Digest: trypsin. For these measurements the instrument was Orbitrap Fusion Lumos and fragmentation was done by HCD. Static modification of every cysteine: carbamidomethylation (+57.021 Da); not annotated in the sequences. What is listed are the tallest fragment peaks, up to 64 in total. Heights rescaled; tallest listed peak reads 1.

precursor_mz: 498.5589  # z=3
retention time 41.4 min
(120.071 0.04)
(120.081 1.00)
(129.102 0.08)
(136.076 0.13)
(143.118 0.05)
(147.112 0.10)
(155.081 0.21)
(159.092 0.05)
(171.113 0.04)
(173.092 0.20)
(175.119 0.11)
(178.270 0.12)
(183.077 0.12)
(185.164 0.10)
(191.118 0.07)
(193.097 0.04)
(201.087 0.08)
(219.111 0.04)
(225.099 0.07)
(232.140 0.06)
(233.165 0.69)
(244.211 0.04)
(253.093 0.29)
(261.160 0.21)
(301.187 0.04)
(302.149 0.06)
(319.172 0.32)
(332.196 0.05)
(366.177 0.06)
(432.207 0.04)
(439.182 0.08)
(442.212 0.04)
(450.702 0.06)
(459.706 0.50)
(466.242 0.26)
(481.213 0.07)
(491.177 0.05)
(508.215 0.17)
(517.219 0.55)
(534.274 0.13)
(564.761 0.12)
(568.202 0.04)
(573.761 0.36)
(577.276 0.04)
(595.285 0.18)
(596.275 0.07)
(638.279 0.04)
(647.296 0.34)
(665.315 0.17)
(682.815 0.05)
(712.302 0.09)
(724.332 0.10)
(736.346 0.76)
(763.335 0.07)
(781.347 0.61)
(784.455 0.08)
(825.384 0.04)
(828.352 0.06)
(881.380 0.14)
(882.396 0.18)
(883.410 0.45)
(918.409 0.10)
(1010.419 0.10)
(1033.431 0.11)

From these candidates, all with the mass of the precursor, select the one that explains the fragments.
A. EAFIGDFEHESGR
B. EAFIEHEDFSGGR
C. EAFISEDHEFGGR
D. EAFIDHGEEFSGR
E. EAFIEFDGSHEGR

Candidate D. Ion types: b and y; matched: 9 for A, 9 for B, 8 for C, 15 for D and 8 for E.

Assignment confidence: 99%
Assignments:
mz,ion
175.119,y1
232.140,y2
319.172,y3
466.242,y4
595.285,y5
724.332,y6
781.347,y7
918.409,y8
459.706,y8++
1033.431,y9
517.219,y9++
573.761,y10++
647.296,y11++
682.815,y12++
201.087,b2
302.149,y3-NH3
577.276,y5-H2O
763.335,y7-H2O
450.702,y8-H2O++
508.215,y9-H2O++
564.761,y10-H2O++
183.077,b2-H2O
881.380,b8-H2O
1010.419,b9-H2O
173.092,a2
191.118,int(AF-CO)
219.111,int(AF)
225.099,int(DH-CO)
233.165,int(FI-CO)
253.093,int(DH)
261.160,int(FI)
332.196,int(AFI)
366.177,int(IDH)
120.081,imm F